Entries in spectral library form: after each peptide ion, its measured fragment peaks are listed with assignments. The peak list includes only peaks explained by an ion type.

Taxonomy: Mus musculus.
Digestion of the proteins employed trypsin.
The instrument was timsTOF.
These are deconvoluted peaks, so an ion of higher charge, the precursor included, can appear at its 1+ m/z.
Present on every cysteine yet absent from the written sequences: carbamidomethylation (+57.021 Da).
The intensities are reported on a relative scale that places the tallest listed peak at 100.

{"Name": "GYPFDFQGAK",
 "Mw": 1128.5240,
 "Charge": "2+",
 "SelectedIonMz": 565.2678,
 "peak_list": {"84.0451": [30, "immonium Q-17"], "84.0815": [39, "immonium K-17"], "88.0399": [10, "immonium D"], "101.0715": [32, "immonium Q"], "120.0812": [80, "immonium F"], "129.1025": [80, "y1-18"], "130.0865": [21, "y1-17"], "136.0759": [97, "immonium Y"], "147.1129": [46, "y1"], "193.0976": [80, "a2"], "200.1396": [16, "y2-18"], "201.1238": [41, "y2-17"], "218.1497": [7, "y2"], "275.1704": [12, "y3"], "360.1574": [12, "internal PFD"], "550.2998": [15, "y5"], "665.3249": [40, "y6"], "812.3954": [59, "y7"], "909.4481": [100, "y8"]}}
Probability: 99%